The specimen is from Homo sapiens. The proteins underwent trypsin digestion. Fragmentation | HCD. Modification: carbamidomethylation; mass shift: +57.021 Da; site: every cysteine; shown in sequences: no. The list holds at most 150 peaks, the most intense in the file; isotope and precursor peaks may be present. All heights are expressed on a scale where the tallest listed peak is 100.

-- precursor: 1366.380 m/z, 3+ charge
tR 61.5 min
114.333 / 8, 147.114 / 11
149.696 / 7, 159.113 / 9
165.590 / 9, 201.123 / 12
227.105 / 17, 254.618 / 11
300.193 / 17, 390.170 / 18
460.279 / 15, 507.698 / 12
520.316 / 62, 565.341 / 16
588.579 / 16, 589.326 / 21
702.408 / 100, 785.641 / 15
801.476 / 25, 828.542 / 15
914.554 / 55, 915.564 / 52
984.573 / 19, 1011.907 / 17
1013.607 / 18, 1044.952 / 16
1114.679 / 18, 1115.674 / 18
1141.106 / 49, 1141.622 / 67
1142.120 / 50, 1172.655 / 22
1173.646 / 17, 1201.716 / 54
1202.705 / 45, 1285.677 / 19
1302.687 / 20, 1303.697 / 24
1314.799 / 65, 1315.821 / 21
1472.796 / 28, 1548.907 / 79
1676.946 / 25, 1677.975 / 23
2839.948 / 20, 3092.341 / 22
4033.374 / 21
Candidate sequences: {"SVIQGLFQQGLMGIEVDPEYGGTGASFLSTVLVIEELAK at M+1": "45%", "SVIQGLFQQ(+0.98)GLMGIEVDPEYGGTGASFLSTVLVIEELAK": "15%", "SVIQGLFQ(+0.98)QGLMGIEVDPEYGGTGASFLSTVLVIEELAK": "15%", "SVIQ(+0.98)GLFQQGLMGIEVDPEYGGTGASFLSTVLVIEELAK": "10%"}
Taxon: Homo sapiens
Annotated peaks (first sequence): 702.41 (y6), 1548.91 (y14), 1314.80 (y12), 914.55 (y8), 1201.72 (y11), 915.56 (y8 M+1), 1141.11 (y22^2+), 1472.80 (b14), 1676.95 (y16), 801.48 (y7), 1303.70 (y25-18^2+), 589.33 (y5), 1302.69 (b12), 1285.68 (b12-17), 1013.61 (y9), 390.17 (int. PEY), 1114.68 (y10), 1115.67 (y10 M+1), 300.19 (b3), 227.11 (int. PE), 460.28 (y4), 201.12 (y2-17), 147.11 (y1), 159.11 (a2)